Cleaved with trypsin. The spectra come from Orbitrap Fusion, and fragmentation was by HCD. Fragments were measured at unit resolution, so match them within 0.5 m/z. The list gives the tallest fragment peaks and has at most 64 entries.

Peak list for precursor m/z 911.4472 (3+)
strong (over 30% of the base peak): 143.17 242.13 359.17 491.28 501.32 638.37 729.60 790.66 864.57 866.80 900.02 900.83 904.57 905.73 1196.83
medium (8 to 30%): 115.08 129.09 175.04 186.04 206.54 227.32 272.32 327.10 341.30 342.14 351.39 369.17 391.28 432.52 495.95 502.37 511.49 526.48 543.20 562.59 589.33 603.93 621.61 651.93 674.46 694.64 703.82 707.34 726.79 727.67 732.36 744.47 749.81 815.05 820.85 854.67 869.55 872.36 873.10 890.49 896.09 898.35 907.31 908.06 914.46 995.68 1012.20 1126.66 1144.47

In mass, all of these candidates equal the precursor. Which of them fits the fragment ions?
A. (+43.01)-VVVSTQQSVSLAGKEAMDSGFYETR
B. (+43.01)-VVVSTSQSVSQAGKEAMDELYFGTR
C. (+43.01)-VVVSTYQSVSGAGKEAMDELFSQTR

Option C.

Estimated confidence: 90%
Matched peaks: 242.13 [b(2)]; 905.73 [prec-H2O+++]; 1196.83 [y(22)++]; 143.17 [b(1)]; 638.37 [y(5)]; 491.28 [y(4)]; 501.32 [a(5)]; 904.57 [y(17)-H2O++]; 703.82 [b(14)++]; 674.46 [b(6)-H2O]; 341.30 [b(3)]; 115.08 [a(1)]; 1126.66 [y(9)]; 175.04 [y(1)]; 869.55 [b(17)++]